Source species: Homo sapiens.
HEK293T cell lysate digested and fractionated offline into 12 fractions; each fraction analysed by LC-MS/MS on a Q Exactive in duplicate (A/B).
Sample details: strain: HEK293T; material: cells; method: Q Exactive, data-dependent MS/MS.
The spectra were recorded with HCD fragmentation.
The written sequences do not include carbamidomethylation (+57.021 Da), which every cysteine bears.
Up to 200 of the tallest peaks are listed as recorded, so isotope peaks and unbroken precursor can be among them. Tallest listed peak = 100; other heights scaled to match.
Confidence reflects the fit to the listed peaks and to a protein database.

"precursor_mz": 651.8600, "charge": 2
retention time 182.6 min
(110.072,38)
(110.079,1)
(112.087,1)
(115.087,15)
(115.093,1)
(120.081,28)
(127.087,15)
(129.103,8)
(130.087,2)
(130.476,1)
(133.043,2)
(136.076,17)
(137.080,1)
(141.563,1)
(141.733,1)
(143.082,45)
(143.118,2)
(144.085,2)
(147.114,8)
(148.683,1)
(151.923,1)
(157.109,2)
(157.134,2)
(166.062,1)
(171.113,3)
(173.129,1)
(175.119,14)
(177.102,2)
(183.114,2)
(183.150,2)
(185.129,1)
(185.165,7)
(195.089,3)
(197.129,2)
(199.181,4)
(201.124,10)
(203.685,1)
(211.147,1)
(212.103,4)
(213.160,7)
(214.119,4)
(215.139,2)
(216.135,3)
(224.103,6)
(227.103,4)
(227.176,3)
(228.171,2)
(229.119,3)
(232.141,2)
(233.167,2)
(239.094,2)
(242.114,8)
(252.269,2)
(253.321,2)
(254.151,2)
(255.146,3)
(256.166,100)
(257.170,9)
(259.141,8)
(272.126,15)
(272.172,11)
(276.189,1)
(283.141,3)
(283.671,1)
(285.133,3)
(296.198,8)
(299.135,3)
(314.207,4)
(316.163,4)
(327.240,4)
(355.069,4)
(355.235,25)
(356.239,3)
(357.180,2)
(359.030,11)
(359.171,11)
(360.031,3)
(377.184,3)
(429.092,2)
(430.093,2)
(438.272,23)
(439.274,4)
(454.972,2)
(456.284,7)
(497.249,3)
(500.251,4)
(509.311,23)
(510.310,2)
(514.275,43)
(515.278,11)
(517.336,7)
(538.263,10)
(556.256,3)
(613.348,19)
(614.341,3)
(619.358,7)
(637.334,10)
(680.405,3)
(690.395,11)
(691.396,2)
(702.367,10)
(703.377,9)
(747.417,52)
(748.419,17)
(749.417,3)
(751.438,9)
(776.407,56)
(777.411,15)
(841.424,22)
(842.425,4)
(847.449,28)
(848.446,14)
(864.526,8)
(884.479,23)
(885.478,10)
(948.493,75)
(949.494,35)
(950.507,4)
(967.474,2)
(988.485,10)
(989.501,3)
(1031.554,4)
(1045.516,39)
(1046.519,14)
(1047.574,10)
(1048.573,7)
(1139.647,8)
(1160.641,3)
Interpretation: [Carbamyl]-VLVTAYVPNAGR
P(correct): 0.90
PTMs: carbamylation on the N-terminus
Elemental formula: C58H95N17O17
Error: -2.9 ppm
Intensity explained: 52%
Bond coverage: 9 of 11
Protein match: DNA repair nuclease/redox regulator APEX1 (APEX1, P27695)
Species: Homo sapiens
Order not fixed by the main ion series: P8-A10
Fragment annotation: immonium R-NH3 = 112.087, a1 = 115.087, immonium Y = 136.076, immonium Y isotope = 137.080, b1 = 143.082, b1 isotope = 144.085, y1-H2O = 157.109, int(VT-CO) = 173.129, y1 = 175.119, int(VT-H2O) = 183.114, int(LV-CO) = 185.165, int(VP) = 197.129, int(VT) = 201.124, int(PN) = 212.103, int(LV) = 213.160, a2 = 228.171, y2 = 232.141, b2 = 256.166, b2 isotope = 257.170, int(PNA) = 283.141, int(LVT-H2O) = 296.198, int(LVT) = 314.207, a3 = 327.240, b3 = 355.235, b3 isotope = 356.239, b4-H2O = 438.272, b4-H2O isotope = 439.274, b4 = 456.284, y5-NH3 = 497.249, b5-H2O = 509.311, b5-H2O isotope = 510.310, y5 = 514.275, y5 isotope = 515.278, y6 = 613.348, y7 = 776.407, y7 isotope = 777.411, y8 = 847.449, y8 isotope = 848.446, y9 = 948.493, y9 isotope = 949.494, y11 = 1160.641